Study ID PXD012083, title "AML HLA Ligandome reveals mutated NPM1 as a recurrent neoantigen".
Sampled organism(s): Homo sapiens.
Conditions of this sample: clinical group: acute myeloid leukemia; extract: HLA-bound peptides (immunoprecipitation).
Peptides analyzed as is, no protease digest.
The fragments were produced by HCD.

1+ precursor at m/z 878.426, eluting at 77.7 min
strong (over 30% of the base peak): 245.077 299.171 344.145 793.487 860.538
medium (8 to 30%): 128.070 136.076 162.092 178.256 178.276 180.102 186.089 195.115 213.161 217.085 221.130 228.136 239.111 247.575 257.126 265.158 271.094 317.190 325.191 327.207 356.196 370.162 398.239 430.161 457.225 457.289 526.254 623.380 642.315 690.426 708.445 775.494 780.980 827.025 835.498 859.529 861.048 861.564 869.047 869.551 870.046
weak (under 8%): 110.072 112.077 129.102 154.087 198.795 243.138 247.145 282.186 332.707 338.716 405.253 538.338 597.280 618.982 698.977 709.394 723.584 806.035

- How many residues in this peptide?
  The peptide has 8 residues.

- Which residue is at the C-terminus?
  The residue is phenylalanine (F).

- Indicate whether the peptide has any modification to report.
  No, none.

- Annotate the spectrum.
  217.085 (a2) | 245.077 (b2) | 257.126 (internal NAA) | 299.171 (internal LNA) | 344.145 (b3) | 398.239 (internal VLNA) | 457.225 (b4) | 642.315 (b6)

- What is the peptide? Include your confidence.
  DEVLNAAF (confidence 90%)

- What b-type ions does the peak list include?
  b2, b3, b4 and b6.